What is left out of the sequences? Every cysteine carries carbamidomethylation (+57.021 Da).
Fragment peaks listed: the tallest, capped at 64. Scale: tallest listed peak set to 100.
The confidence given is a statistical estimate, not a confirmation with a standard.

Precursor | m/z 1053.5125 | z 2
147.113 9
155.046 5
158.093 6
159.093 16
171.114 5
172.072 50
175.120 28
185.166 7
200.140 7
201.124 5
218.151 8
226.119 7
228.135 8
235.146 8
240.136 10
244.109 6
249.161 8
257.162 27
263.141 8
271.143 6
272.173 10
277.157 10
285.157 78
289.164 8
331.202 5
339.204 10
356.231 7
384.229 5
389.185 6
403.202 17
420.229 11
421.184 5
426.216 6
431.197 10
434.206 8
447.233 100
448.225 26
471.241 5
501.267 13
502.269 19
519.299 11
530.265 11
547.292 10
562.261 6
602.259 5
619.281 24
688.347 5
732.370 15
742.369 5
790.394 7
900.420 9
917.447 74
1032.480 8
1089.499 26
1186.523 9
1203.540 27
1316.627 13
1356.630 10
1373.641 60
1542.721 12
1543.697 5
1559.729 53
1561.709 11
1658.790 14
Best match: GNIYVWGLNGDGQLGDGTNR
Assignment confidence: 99%
Calculated mass: 2104.9926 Da
Intensity explained: 82%
Cleavages seen: 16 of 19
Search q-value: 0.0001
Observed mass: 2105.010 Da
Residues whose order the peaks leave open: G1-N2, G12-Q13, G17-T18
Annotated peaks:
mz,ion
155.05,b(2)-NH3
158.09,y(1)-NH3
159.09,immonium W
171.11,int GL
172.07,b(2)
175.12,y(1)
200.14,int NI-CO
228.14,int NI
235.15,int YV-CO
244.11,int WG
249.16,int IY-CO
257.16,a(3)
263.14,int YV
277.16,int IY
285.16,b(3)
289.16,y(2)
420.23,a(4)
431.20,b(4)-NH3
447.23,y(4)
448.23,b(4)
471.24,int WGLN
519.30,a(5)
530.27,b(5)-NH3
547.29,b(5)
562.26,y(5)
602.26,y(6)-NH3
619.28,y(6)
732.37,y(7)
790.39,b(7)
900.42,y(9)-NH3
917.45,y(9)
1032.48,y(10)
1089.50,y(11)
1186.52,y(12)-NH3
1203.54,y(12)
1316.63,y(13)
1356.63,b(13)-H2O
1373.64,y(14)
1542.72,y(15)-NH3
1559.73,y(15)
1658.79,y(16)

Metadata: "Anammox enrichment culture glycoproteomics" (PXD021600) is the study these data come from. Organisms in this study: Candidatus Kuenenia stuttgartensis and Candidatus Brocadia sapporoensis. Sample conditions: material: enrichment culture biomass. Cleavage enzyme: trypsin. These are HCD spectra acquired on Q Exactive.